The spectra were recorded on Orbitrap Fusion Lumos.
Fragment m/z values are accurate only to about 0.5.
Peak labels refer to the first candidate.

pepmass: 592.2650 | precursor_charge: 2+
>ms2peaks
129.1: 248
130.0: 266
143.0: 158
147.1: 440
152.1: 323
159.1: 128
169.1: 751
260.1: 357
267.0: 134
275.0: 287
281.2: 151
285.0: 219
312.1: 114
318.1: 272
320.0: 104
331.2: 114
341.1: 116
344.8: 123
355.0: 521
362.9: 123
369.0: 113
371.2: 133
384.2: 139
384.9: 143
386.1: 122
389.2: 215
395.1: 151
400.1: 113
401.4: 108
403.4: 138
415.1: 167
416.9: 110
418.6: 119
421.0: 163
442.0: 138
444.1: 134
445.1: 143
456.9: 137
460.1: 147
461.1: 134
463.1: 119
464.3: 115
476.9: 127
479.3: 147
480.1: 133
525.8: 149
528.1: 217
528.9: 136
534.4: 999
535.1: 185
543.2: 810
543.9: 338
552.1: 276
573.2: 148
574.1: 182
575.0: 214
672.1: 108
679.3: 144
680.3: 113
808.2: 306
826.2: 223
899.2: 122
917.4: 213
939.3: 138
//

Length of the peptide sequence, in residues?
Residue count: 10.

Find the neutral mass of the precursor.
Evaluating 2 × (m/z − 1.00728) gives 1182.515 Da.

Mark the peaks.
y1 +K 147.1
y2 +L 260.1
y3 +E 389.2
y4 +A 460.1
y1-H2O 129.1
y1-NH3 130.0
y3-H2O 371.2
b2-H2O 169.1
b4-H3PO4 384.2
b8-H3PO4 826.2
b9-H3PO4 939.3
a2 159.1
precursor-H3PO4++ 543.2

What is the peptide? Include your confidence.
ADS(ph)QLEAELK (prob. 0.99)

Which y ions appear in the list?
y1, y2, y3 and y4.